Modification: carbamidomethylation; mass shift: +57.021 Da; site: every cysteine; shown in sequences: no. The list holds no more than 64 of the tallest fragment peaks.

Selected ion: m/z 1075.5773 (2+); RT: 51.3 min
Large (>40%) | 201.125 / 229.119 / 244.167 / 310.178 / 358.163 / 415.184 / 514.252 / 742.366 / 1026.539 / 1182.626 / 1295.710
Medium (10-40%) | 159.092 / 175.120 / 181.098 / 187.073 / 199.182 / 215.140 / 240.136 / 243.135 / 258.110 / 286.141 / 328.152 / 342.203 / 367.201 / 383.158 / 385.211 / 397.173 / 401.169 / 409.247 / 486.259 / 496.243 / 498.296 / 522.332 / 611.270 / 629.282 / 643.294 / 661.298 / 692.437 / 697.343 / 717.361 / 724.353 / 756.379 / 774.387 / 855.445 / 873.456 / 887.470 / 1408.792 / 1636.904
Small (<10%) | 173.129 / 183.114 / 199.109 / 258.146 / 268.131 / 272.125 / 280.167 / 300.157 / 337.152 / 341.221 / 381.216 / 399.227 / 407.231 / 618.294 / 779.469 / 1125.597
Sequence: DLEGVDIILGVCSSGLLVYK, almost certain, 99%
Molecular formula: C96H160N22O31S
Precursor error: +2.8 ppm
Share of listed intensity explained: 72%
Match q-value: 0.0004
Neutral mass: 2149.140 Da
Peak labels: 310.178 y2; 409.247 y3; 522.332 y4; 692.437 y6; 779.469 y7; 1026.539 y9; 1125.597 y10; 1182.626 y11; 1295.710 y12; 1408.792 y13; 1636.904 y15; 229.119 b2; 358.163 b3; 415.184 b4; 514.252 b5; 629.282 b6; 742.366 b7; 855.445 b8; 397.173 b4-H2O; 496.243 b5-H2O; 611.270 b6-H2O; 724.353 b7-H2O; 201.125 a2; 486.259 a5; 187.073 internal EG; 215.140 internal LE-CO; 240.136 internal SGL-H2O; 243.135 internal LE; 258.146 internal SGL; 268.131 internal EGV-H2O; 272.125 internal GVD; 286.141 internal EGV; 300.157 internal LEG; 342.203 internal DII; 385.211 internal GVDI; 399.227 internal LEGV; 401.169 internal EGVD

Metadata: The digest was prepared with trypsin. Which instrument? Q Exactive.